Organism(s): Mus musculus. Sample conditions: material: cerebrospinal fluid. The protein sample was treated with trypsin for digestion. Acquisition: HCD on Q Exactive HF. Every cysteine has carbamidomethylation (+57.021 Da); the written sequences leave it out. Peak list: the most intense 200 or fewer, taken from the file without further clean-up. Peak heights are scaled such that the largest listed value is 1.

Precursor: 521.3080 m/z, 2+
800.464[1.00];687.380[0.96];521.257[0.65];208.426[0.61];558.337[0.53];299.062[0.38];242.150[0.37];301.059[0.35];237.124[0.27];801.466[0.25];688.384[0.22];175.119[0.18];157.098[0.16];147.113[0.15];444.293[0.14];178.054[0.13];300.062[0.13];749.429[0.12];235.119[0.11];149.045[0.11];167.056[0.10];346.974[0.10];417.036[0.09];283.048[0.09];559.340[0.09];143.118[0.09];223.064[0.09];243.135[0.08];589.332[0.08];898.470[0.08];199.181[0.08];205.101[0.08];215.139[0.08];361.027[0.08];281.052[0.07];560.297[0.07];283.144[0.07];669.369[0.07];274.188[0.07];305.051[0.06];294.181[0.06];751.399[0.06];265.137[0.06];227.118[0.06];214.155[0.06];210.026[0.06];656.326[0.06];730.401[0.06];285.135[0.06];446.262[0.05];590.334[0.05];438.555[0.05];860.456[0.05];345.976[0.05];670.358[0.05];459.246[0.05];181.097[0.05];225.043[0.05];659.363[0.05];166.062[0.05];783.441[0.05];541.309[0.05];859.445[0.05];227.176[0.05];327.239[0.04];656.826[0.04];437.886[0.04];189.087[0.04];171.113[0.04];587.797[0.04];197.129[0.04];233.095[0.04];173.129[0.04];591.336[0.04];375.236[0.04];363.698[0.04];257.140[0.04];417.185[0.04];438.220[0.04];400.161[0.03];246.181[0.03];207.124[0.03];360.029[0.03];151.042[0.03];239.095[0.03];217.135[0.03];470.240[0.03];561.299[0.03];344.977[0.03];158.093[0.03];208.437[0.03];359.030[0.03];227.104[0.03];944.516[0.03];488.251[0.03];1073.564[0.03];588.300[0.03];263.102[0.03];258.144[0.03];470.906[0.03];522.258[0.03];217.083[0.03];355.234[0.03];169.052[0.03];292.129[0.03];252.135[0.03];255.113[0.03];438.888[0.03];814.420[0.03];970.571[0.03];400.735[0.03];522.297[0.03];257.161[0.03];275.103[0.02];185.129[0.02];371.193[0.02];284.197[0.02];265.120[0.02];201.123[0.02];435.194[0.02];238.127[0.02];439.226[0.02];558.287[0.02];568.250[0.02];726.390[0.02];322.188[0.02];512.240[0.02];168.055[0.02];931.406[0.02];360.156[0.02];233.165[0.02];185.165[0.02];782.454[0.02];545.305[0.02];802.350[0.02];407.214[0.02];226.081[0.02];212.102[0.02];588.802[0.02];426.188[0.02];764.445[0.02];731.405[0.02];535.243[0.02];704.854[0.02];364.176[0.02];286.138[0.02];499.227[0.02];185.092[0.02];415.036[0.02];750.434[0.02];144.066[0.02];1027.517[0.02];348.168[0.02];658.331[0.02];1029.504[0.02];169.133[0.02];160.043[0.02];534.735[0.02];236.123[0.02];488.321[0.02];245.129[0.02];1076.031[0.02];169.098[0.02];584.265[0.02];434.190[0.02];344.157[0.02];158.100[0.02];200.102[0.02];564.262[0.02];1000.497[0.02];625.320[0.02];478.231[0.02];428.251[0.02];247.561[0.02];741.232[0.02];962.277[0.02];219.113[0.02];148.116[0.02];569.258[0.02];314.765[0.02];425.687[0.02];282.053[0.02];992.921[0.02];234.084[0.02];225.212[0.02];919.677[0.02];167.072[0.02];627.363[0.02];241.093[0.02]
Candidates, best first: {"AGILENGIVR": "99%"}
Elemental formula: C45H80N14O14
Monoisotopic mass: 1040.5978 Da
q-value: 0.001
Order taken from the database: G2-I3, G7-I8
What each peak is:
800.464 → y7
687.380 → y6
558.337 → y5
242.150 → b3
801.466 → y7 13C
688.384 → y6 13C
175.119 → y1
444.293 → y4
559.340 → y5 13C
669.369 → y6-H2O
274.188 → y2
751.399 → b8-NH3
214.155 → a3
670.358 → y6-NH3
783.441 → y7-NH3
541.309 → y5-NH3
327.239 → a4
158.093 → y1-NH3
355.234 → b4
970.571 → y9
400.735 → y7(2+)
257.161 → y2-NH3
284.197 → int GIL
782.454 → y7-H2O